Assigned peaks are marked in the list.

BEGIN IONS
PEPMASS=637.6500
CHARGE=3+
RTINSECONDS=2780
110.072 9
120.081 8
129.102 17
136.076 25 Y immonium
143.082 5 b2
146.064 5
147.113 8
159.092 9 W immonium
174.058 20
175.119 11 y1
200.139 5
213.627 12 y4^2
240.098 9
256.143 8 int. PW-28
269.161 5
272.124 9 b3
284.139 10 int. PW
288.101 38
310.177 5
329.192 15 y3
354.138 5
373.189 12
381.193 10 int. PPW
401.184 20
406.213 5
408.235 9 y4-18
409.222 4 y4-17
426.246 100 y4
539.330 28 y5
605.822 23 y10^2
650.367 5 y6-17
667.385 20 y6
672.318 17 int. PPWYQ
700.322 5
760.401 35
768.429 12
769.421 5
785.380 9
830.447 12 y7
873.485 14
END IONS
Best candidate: AAEAQTQ(deam)PPWYQLPPGR [50%]; alternatively AAEAQ(deam)TQPPWYQLPPGR [40%]; alternatively AAEAQTQPPWYQLPPGR with an M+1 precursor [10%]
Organism: Homo sapiens; Neutral mass: 1909.928 Da

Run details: The sample derives from Homo sapiens. Acquired with HCD fragmentation.